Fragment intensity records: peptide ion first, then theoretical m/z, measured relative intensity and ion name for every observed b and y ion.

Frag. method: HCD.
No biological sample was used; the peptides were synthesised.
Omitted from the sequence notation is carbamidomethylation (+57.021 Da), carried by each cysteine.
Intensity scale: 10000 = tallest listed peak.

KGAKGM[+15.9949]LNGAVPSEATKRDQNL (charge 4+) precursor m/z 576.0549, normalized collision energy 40
132.102 3044 = y1
186.124 328 = b2
246.145 528 = y2
257.161 592 = b3
351.702 393 = b7²⁺
374.203 299 = y3
385.256 552 = b4
387.217 234 = y6²⁺
420.218 443 = y11³⁺
437.234 412 = b9²⁺
437.741 605 = y7²⁺
442.277 2090 = b5
472.753 855 = b10²⁺
473.259 1461 = y8²⁺
522.287 750 = b11²⁺
537.781 565 = y9²⁺
581.297 2525 = y10²⁺
589.313 740 = b6
629.823 10000 = y11²⁺
645.331 1606 = y5
679.357 1327 = y12²⁺
682.353 272 = y19³⁺
702.397 709 = b7
743.386 988 = y14²⁺
773.426 1452 = y6
800.408 366 = y15²⁺
874.474 2334 = y7
944.498 632 = b10
945.511 2992 = y8
1043.567 292 = b11
1074.554 1220 = y9
1161.586 1352 = y10
1258.639 3610 = y11

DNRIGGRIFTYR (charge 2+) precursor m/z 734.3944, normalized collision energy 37
175.119 5747 = y1
230.077 757 = b2
338.182 872 = y2
385.207 527 = b7²⁺
386.178 2124 = b3
439.230 726 = y3
499.262 346 = b4
515.283 141 = b9²⁺
541.809 690 = y9²⁺
556.284 151 = b5
565.807 246 = b10²⁺
586.298 787 = y4
613.305 195 = b6
619.859 779 = y10²⁺
676.881 10000 = y11²⁺
699.382 1307 = y5
769.406 253 = b7
855.484 199 = y6
969.526 447 = y8
1082.611 759 = y9
1293.670 227 = b11

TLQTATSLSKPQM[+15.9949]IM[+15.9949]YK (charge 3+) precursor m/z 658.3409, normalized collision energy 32
147.113 2329 = y1
215.139 8838 = b2
310.176 3301 = y2
343.198 2313 = b3
444.245 756 = b4
457.212 2322 = y3
471.725 2465 = y7²⁺
535.772 1442 = y8²⁺
570.296 1312 = y4
579.288 2661 = y9²⁺
635.830 2952 = y10²⁺
679.346 3684 = y11²⁺
717.331 535 = y5
729.870 5107 = y12²⁺
765.389 4653 = y13²⁺
815.913 6084 = y14²⁺
845.390 515 = y6
879.942 3884 = y15²⁺
942.442 10000 = y7
1070.537 1167 = y8
1157.569 2068 = y9
1357.685 565 = y11
1458.733 386 = y12

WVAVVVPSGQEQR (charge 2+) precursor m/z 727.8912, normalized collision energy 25
175.119 65 = y1
286.155 2122 = b2
303.178 84 = y2
357.192 2932 = b3
401.196 252 = y7²⁺
450.730 174 = y8²⁺
456.261 2671 = b4
555.329 3538 = b5
585.317 204 = y11²⁺
654.397 1676 = b6
704.332 197 = y6
801.385 10000 = y7
900.453 4338 = y8
999.522 4875 = y9
1098.590 1473 = y10
1169.627 3220 = y11
1268.696 84 = y12

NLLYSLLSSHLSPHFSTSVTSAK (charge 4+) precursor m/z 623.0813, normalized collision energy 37
147.113 8589 = y1
218.150 4961 = y2
228.134 9204 = b2
305.182 3718 = y3
341.218 5840 = b3
406.230 6357 = y4
532.772 5000 = y10²⁺
581.299 3049 = y11²⁺
592.330 3606 = y6
749.886 2869 = y14²⁺
780.410 9351 = y8
793.402 2510 = y15²⁺
836.918 5981 = y16²⁺
893.460 10000 = y17²⁺
927.478 6025 = y9
993.518 4202 = y19²⁺
1161.590 8457 = y11
1248.622 9570 = y12

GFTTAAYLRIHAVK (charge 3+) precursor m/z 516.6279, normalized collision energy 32
147.113 2363 = y1
205.097 2151 = b2
246.181 1371 = y2
306.145 792 = b3
317.218 958 = y3
454.277 499 = y4
500.309 859 = y8²⁺
535.827 2009 = y9²⁺
571.346 5166 = y10²⁺
621.870 6025 = y11²⁺
672.393 10000 = y12²⁺
723.462 285 = y6
836.547 503 = y7
999.610 587 = y8
1070.647 635 = y9
1141.684 267 = y10

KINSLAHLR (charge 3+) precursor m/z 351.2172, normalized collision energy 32
175.119 5688 = y1
213.135 3103 = y3²⁺
242.186 229 = b2
248.653 1039 = y4²⁺
288.203 5054 = y2
305.195 341 = y5²⁺
348.711 806 = y6²⁺
356.229 366 = b3
405.733 412 = y7²⁺
425.262 6992 = y3
443.261 919 = b4
496.299 10000 = y4
556.345 225 = b5
609.383 2739 = y5
696.415 4299 = y6
810.458 3816 = y7

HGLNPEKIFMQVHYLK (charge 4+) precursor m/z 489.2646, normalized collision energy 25
147.113 5493 = y1
260.137 1857 = b5²⁺
260.197 1094 = y2
280.663 2443 = y4²⁺
308.172 1169 = b3
422.215 9702 = b4
423.260 1823 = y3
436.250 2213 = y10³⁺
445.248 4341 = b8²⁺
511.266 6650 = b13³⁺
511.615 4326 = y12³⁺
518.782 4722 = b9²⁺
533.281 5767 = y8²⁺
549.629 1962 = y13³⁺
560.319 9043 = y4
565.621 4075 = b14³⁺
584.303 4285 = b10²⁺
589.823 8169 = y9²⁺
603.315 4727 = b15³⁺
606.331 1829 = y15³⁺
648.310 8511 = b6
653.871 10000 = y10²⁺
659.388 2336 = y5
766.396 1630 = b13²⁺

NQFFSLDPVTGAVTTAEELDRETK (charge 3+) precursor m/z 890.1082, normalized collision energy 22
147.113 31 = y1
243.109 2202 = b2
248.160 38 = y2
390.177 1599 = b3
510.254 43 = y8²⁺
533.304 65 = y4
537.246 554 = b4
624.278 180 = b5
737.362 144 = b6
810.907 88 = y15²⁺
852.389 333 = b7
860.442 52 = y16²⁺
890.458 10000 = y7
908.968 1592 = y17²⁺
966.481 1412 = y18²⁺
1023.023 769 = y19²⁺
1066.540 1819 = y20²⁺
1140.074 1820 = y21²⁺
1213.608 1819 = y22²⁺

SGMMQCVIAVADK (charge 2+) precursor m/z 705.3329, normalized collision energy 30
145.061 350 = b2
147.113 1378 = y1
262.140 2260 = y2
276.101 9048 = b3
333.177 6685 = y3
407.142 1505 = b4
432.245 2957 = y4
502.266 772 = y9²⁺
503.282 5752 = y5
535.200 875 = b5
567.786 1584 = y10²⁺
616.366 4360 = y6
633.306 257 = y11²⁺
695.231 457 = b6
715.435 3474 = y7
794.299 682 = b7
875.466 10000 = y8
907.383 375 = b8
978.421 594 = b9
1003.524 6699 = y9
1077.489 283 = b10
1134.565 3948 = y10
1265.605 103 = y11

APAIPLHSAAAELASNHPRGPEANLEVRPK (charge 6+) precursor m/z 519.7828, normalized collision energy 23
147.113 594 = y1
169.097 4197 = b2
240.134 1415 = b3
244.166 385 = y2
250.171 1730 = y4²⁺
350.711 759 = b7²⁺
353.218 1049 = b4
371.235 710 = y6²⁺
394.227 627 = b8²⁺
400.267 359 = y3
428.256 340 = y7²⁺
429.745 1261 = b9²⁺
465.264 1774 = b10²⁺
488.276 1589 = y13³⁺
499.335 2537 = y4
500.782 936 = b11²⁺
533.962 1434 = y14³⁺
565.304 2111 = b12²⁺
571.976 1049 = y15³⁺
600.987 6509 = y16³⁺
621.846 621 = b13²⁺
624.666 10000 = y17³⁺
628.378 1909 = y5
635.674 261 = b19³⁺
662.361 4402 = y18³⁺
705.375 1603 = y19³⁺
729.054 811 = y20³⁺
730.047 462 = b22³⁺
731.910 1925 = y13²⁺
741.462 267 = y6
752.733 766 = y21³⁺
753.726 540 = b23³⁺
776.412 307 = y22³⁺
791.740 405 = b24³⁺
800.439 475 = y14²⁺
805.423 475 = y23³⁺
851.109 470 = y24³⁺
857.461 250 = y15²⁺
900.977 318 = y16²⁺
929.520 237 = b10
1129.600 284 = b12